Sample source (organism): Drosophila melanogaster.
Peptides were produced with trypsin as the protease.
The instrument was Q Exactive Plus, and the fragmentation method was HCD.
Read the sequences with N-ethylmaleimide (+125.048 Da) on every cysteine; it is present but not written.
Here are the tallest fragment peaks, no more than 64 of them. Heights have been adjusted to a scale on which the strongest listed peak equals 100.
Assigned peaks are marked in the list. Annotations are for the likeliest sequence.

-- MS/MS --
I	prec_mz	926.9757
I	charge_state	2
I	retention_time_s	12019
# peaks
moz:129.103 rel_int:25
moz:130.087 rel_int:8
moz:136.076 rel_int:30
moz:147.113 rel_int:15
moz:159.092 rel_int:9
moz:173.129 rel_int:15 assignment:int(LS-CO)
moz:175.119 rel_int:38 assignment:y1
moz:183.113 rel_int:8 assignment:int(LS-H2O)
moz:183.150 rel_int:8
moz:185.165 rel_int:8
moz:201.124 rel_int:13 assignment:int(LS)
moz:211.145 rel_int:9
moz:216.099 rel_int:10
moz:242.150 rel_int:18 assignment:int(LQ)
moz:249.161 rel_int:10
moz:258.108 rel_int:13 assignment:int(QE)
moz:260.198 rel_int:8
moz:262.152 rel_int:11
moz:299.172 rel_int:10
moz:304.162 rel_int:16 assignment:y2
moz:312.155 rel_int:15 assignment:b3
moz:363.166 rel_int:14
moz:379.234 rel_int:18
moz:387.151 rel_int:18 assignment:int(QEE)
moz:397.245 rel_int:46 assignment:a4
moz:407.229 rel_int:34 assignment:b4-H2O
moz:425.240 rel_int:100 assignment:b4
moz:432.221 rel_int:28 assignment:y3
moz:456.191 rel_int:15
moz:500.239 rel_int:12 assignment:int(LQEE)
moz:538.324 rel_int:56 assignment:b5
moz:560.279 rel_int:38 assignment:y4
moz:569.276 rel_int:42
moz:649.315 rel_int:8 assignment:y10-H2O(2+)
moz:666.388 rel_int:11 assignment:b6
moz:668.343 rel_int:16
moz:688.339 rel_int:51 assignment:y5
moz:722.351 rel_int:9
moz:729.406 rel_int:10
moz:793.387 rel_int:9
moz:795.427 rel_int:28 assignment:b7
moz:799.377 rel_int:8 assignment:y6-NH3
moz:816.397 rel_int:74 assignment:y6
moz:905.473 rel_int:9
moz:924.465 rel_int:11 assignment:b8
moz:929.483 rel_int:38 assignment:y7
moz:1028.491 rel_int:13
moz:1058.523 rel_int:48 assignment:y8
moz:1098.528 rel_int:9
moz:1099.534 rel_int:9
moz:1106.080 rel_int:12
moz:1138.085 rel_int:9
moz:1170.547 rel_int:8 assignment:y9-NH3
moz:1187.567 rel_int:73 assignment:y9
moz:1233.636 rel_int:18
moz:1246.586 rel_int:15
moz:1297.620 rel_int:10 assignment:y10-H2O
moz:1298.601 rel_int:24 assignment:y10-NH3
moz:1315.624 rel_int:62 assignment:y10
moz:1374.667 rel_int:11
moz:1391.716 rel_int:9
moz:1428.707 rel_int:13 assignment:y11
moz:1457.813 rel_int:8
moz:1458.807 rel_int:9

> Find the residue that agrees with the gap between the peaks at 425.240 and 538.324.
Between the peaks lies a gap of 113.084, matching leucine or isoleucine (L/I), for which the residue mass is 113.084.

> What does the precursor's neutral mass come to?
Subtract 1.00728 from the m/z and multiply the result by 2: 1851.937 Da.

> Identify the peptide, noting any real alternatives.
(pyro)-QLSLLQEEIQQQQER [very high]

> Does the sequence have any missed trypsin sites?
Zero missed sites.